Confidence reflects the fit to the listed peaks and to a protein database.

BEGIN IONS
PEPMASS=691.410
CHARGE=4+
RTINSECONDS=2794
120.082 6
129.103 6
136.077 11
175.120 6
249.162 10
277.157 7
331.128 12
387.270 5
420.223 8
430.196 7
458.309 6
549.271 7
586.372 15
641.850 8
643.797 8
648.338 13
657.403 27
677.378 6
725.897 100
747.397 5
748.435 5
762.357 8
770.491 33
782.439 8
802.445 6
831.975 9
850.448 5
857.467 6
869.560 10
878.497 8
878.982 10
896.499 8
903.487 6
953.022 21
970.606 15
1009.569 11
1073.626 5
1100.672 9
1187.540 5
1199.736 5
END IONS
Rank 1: LYILNKILEVIPAPRPELSPYAPR
Confidence: 90%
Molecular formula: C131H212N32O33; Theoretical neutral mass: 2761.5895 Da; Intensity explained: 48%; Bond coverage: 11 of 23; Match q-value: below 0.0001; Precursor neutral mass: 2761.611 Da
Marked peaks:
136.08,imm Y
175.12,y1
249.16,a2
277.16,b2
641.85,y11++
677.38,y12++
725.90,y13++
782.44,y14++
831.98,y15++
896.50,y16++
953.02,y17++
1009.57,y18++
1073.63,y19++
1100.67,b9
1199.74,b10
Likely also present: TNDVAGDGTTTATVLAQAIVR (3+, m/z 692.03): b3 331.13, b4 430.20, y4 458.31, y5 586.37, y6 657.40, y7 770.49, y8 869.56, y9 970.61

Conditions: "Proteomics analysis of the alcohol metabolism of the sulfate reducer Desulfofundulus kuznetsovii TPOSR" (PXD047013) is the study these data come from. Derived from Desulfofundulus sp. TPOSR. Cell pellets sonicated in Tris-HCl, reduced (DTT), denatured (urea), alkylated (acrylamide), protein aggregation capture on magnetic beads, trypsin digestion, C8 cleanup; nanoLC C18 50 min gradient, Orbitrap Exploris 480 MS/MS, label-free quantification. Conditions of this sample: strain: TPOSR (DSM 110707); genome: GCF_011393055.1; material: cells; treatment: lactate (20 mM) as electron donor; time: mid-exponential phase. Cleavage enzyme: trypsin. Acquisition details: instrument Orbitrap Exploris 480, fragmentation HCD.